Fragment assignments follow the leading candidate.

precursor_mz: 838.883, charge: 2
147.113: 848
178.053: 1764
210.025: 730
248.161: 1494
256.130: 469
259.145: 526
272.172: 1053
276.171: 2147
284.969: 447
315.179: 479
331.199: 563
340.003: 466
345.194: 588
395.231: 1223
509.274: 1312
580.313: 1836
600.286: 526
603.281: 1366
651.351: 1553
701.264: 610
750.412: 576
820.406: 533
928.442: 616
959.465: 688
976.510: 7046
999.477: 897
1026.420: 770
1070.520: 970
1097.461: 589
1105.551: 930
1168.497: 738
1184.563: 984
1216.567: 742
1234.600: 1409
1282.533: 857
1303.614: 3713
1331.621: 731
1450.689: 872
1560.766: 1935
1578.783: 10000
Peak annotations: 147.113 = y1, 248.161 = y2, 259.145 = b2-NH3, 276.171 = b2, 345.194 = b3-H3PO4, 395.231 = y3, 509.274 = y4, 580.313 = y5, 603.281 = b5-H3PO4, 651.351 = y6, 701.264 = b5, 750.412 = y7, 928.442 = b8-H3PO4, 976.510 = y9, 999.477 = b9-H3PO4, 1026.420 = b8, 1070.520 = b10-H3PO4, 1097.461 = b9, 1105.551 = y10, 1168.497 = b10, 1184.563 = b11-H3PO4, 1216.567 = y11-H2O, 1234.600 = y11, 1282.533 = b11, 1303.614 = y12-H3PO4, 1331.621 = b12-H3PO4, 1450.689 = y13-H3PO4
Suggested sequence: KFS[Phospho]EEPEVAANFTK
Posterior probability: 99%
Alternatives: none
Modifications: phosphorylation on S3 | Chemical formula: C72H110N17O27P | Monoisotopic mass: 1675.7495 Da | Backbone bonds with an ion: 11 of 13 | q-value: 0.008 | Stretches of unproven order: K1-F2, P6-E7

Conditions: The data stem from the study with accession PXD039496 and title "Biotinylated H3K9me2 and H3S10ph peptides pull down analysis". Organism of origin: Mus musculus. Mouse spermatogonial stem cells were differentiated in vitro for 48 h by co-culture with testicular somatic cells, and lysates were used for pull-down with biotinylated histone H3 peptides. Unmodified H3, H3K9me2 and H3S10ph peptide baits (three replicates each) were compared to identify modification-specific binding proteins. Conditions of this sample: strain: EGFP-SSC cell line; material: spermatogonial stem cell lysate; time: 48 h differentiation co-culture; extract: biotin-streptavidin peptide pull-down, on-bead digest. The enzyme used for digestion was trypsin. Acquisition was done on Orbitrap Fusion Lumos. Charge deconvolution was applied to those fragments whose charge was readable.